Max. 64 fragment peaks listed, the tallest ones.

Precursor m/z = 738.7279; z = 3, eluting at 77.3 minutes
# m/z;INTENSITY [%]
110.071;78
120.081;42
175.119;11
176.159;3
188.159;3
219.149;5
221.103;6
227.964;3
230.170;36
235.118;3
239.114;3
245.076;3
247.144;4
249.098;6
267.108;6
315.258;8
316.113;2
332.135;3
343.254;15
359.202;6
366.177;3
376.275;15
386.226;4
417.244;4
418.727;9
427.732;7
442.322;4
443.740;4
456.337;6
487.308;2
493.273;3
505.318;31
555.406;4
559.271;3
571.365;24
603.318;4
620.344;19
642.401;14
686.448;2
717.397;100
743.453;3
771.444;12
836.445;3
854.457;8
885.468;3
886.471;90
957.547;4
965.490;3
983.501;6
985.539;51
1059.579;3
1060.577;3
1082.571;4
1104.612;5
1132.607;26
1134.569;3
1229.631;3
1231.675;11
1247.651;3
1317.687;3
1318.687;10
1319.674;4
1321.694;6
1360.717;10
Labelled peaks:
376.275: y1
505.318: y2
620.344: y3
717.397: y4
359.202: y4++
854.457: y5
427.732: y5++
983.501: y6
1082.571: y7
1229.631: y8
343.254: b1
456.337: b2
571.365: b3
642.401: b4
771.444: b5
886.471: b6
985.539: b7
1132.607: b8
1231.675: b9
1360.717: b10
487.308: y2-H2O
603.318: y3-NH3
836.445: y5-H2O
418.727: y5-H2O++
965.490: y6-H2O
315.258: a1
743.453: a5
957.547: a7
1104.612: a8
219.149: VF-CO internal
235.118: HP internal
239.114: EH-CO internal
245.076: ED internal
247.144: VF internal
249.098: EH-H2O internal
267.108: EH internal
316.113: DAE internal
366.177: VEH internal
110.071: Imm-H
120.081: Imm-F
230.170: intact tag
Plausible peptides:
  [TMT6plex]-LLDAEDVFVEHPDEK[TMT6plex] - almost certain
Explained intensity: 88%
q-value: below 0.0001
From protein: Spectrin beta chain (beta-Spec, Q00963)
Position in protein: 246-260
Taxon: Drosophila melanogaster
Residues whose order the peaks leave open: none

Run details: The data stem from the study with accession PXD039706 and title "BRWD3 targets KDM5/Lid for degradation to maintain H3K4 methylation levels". The biological source of the sample is Drosophila melanogaster. Sample conditions: material: embryos; time: 18-24 h after egg laying; extract: anti-HA immunoprecipitation; mixed conditions: BRWD3-HA IP and Oregon-R control IP, 3 replicates each. Enzyme used for proteolysis: trypsin. Acquired on Orbitrap Fusion with HCD.